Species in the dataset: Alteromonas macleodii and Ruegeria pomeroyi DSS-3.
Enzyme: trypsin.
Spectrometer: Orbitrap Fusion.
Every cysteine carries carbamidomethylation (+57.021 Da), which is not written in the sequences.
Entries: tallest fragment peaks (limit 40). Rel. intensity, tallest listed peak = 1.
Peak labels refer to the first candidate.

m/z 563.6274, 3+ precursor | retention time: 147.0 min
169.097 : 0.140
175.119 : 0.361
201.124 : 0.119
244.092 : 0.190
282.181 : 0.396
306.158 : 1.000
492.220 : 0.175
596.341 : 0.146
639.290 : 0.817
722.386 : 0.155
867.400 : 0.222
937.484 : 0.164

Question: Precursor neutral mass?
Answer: Evaluating 3 × (m/z − 1.00728) gives 1687.860 Da.

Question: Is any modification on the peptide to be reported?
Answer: Modifications to report: none.

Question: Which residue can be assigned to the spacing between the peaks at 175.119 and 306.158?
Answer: The spacing comes out at 131.039. That corresponds to methionine (M), residue mass 131.040.

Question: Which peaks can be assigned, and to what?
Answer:
175.119	y1 +R
306.158	y2 +M
492.220	y4 +AD
639.290	y5 +F
867.400	y7 +DI
169.097	b2 +PA
282.181	b3 +L
244.092	int(QD)

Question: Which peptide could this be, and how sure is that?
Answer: PALIEAVQDIFADMR (99%)

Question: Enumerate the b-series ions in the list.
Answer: b2 and b3.